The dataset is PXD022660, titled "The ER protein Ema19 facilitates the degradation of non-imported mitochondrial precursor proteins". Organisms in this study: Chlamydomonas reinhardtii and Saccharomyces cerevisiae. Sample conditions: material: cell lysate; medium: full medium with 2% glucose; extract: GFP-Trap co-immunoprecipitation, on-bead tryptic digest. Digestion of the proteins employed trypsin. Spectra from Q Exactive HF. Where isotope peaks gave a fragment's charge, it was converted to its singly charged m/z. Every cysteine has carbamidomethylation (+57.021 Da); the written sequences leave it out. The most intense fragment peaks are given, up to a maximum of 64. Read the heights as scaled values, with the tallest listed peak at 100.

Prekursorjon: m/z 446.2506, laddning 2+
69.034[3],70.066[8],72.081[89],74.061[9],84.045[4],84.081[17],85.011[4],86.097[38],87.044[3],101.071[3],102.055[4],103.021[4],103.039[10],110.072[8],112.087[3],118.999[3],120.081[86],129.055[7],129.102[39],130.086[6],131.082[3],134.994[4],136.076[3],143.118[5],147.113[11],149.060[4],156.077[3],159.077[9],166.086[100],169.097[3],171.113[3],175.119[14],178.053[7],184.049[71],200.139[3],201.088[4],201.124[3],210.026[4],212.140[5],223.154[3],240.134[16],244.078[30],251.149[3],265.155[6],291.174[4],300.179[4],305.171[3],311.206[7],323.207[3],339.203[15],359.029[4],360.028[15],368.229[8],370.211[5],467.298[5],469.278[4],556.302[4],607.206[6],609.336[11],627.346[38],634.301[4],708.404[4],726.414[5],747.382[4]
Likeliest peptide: TGTKPAAVF (fairly confident, 95%)
Matched intensity: 55% | Precursor neutral mass: 890.487 Da | Termini: one end was not made by the enzyme
Interpreted peaks: 70.066 immonium P, 72.081 immonium V, 74.061 a1+, 84.081 immonium K-NH3, 120.081 immonium F, 131.082 a2+, 143.118 internal AV-CO, 159.077 b2+, 166.086 y1+, 169.097 internal PA, 171.113 internal AV, 240.134 internal PAA, 265.155 y2+, 305.171 b7-H2O++, 339.203 internal PAAV, 368.229 internal KPAA, 370.211 b4-H2O+, 609.336 b7-H2O+, 627.346 b7+, 708.404 b8-H2O+, 726.414 b8+